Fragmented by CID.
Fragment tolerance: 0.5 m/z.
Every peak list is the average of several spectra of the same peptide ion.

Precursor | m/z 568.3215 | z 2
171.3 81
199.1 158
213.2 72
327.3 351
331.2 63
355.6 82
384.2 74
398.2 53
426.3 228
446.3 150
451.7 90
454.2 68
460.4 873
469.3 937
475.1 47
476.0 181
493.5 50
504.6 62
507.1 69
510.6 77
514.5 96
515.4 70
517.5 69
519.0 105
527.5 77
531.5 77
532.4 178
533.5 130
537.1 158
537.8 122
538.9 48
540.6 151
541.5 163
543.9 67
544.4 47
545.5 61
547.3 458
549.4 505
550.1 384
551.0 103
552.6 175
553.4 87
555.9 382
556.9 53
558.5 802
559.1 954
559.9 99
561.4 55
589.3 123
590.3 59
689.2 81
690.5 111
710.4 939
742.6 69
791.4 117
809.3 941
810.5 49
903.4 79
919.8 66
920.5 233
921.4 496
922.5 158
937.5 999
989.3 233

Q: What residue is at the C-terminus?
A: Lysine, written K.

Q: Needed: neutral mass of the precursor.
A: M = (m/z − 1.00728) × 2 = 1134.628 Da.

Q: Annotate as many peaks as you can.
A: 331.2 y3, 446.3 y4, 547.3 y5, 710.4 y6, 355.6 y6++, 809.3 y7, 937.5 y8, 469.3 y8++, 519.0 y9++, 199.1 b2, 327.3 b3, 426.3 b4, 589.3 b5, 690.5 b6, 791.4 y7-H2O, 920.5 y8-NH3, 171.3 a2, 398.2 a4, 561.4 a5, 559.1 p-H2O++, 590.3 b5 13C

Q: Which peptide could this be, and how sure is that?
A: VVQVYTDAIK [0.99]

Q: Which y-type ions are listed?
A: y3, y4, y5, y6, y7, y8 and y9.

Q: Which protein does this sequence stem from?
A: Pre-mRNA-splicing factor cwf3 (cwf3, Q9P7R9), residues 369 to 378.

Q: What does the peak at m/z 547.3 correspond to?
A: For m/z 547.3, the assignment is y5: the last 5 residues (TDAIK), charge 1+.

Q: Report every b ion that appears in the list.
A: b2, b3, b4, b5 and b6.